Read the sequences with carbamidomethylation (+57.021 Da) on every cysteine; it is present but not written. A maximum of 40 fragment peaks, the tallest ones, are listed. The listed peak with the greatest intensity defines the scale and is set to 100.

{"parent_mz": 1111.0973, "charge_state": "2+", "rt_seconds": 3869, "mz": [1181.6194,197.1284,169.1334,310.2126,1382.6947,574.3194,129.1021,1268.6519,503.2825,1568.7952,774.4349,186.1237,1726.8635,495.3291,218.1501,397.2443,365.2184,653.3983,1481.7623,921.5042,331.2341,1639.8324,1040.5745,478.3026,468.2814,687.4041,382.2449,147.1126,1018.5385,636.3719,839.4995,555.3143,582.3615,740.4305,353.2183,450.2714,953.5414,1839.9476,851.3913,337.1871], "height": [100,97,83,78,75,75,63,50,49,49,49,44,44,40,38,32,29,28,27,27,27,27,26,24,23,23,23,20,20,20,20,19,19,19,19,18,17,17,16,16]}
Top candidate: GKPVLSASVNSPYFSIAGDIAK (99%)
Modifications: none
Monoisotopic mass: 2220.1790 Da
Precursor error: +0.5 ppm
Matched intensity: 95%
Neutral mass: 2220.180 Da
Residues the ladder does not order: G1-K2, P3-V4, P12-Y13, G18-D19
Marked peaks: [(147.11, "y1"), (218.15, "y2"), (331.23, "y3"), (503.28, "y5"), (574.32, "y6"), (687.40, "y7"), (774.43, "y8"), (921.50, "y9"), (1181.62, "y11"), (1268.65, "y12"), (1382.69, "y13"), (1481.76, "y14"), (1568.80, "y15"), (1639.83, "y16"), (1726.86, "y17"), (1839.95, "y18"), (1018.54, "y20^2"), (186.12, "b2"), (382.24, "b4"), (495.33, "b5"), (582.36, "b6"), (653.40, "b7"), (740.43, "b8"), (839.50, "b9"), (953.54, "b10"), (1040.57, "b11"), (129.10, "y1-H2O"), (365.22, "b4-NH3"), (478.30, "b5-NH3"), (636.37, "b7-NH3"), (169.13, "int. PV-CO"), (197.13, "int. PV"), (310.21, "int. PVL"), (397.24, "int. PVLS"), (468.28, "int. PVLSA"), (555.31, "int. PVLSAS")]

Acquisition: Proteolysis was carried out with trypsin. The mass spectrometer used was Orbitrap Exploris 480, with HCD as the fragmentation method.